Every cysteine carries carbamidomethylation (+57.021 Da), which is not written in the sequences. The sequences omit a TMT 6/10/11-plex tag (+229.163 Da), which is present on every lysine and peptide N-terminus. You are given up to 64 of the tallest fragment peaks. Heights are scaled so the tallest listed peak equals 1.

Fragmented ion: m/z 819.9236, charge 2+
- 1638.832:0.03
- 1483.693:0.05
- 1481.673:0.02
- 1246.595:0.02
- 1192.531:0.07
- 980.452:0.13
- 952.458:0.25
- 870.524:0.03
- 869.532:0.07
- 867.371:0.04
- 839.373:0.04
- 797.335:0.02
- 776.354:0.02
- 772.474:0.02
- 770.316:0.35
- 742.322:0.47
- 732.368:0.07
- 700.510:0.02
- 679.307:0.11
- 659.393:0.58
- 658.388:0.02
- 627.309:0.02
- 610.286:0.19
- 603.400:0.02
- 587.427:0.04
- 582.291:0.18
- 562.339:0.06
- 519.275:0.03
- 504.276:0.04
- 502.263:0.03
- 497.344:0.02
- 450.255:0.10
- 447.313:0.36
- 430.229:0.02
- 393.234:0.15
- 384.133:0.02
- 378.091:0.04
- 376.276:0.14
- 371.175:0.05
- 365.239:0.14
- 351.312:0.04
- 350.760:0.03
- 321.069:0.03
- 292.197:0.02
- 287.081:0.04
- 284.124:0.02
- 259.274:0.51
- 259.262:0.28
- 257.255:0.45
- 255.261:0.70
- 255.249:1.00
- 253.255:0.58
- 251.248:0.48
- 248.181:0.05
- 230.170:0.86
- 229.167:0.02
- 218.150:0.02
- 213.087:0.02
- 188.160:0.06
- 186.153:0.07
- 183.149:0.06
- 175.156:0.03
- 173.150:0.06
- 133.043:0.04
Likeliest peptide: YGCCPIPDAK
How sure: confident, 99%
Competing matches: none found
Modified residues: only the fixed ones
Calculated mass: 1637.8311 Da
Error: +0.9 ppm
Explained intensity: 46%
Bond coverage: 9 of 9
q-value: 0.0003
Protein's organism: Mytilus galloprovincialis
Precursor neutral mass: 1637.833 Da
Fragment ions:
* 376.276 = y1
* 447.313 = y2
* 562.339 = y3
* 659.393 = y4
* 772.474 = y5
* 869.532 = y6
* 393.234 = b1
* 450.255 = b2
* 610.286 = b3
* 770.316 = b4
* 867.371 = b5
* 980.452 = b6
* 1192.531 = b8
* 365.239 = a1
* 582.291 = a3
* 742.322 = a4
* 839.373 = a5
* 952.458 = a6
* 1638.832 = prec
* 284.124 = int(PDA)
* 371.175 = int(CPI)
* 378.091 = int(GCC)
* 133.043 = Imm-C(cam)
* 230.170 = whole tag

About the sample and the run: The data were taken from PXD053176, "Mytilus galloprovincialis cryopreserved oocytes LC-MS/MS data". The biological source of the sample is Mytilus galloprovincialis. Protein extraction, acetone precipitation, TCEP reduction, iodoacetamide alkylation, trypsin digestion, TMT10plex labelling, multiplexing and pre-fractionation into 8 fractions; LC-ESI-MS/MS on an LTQ Orbitrap Elite. Enzyme used for proteolysis: trypsin. Data acquired on LTQ Orbitrap Elite.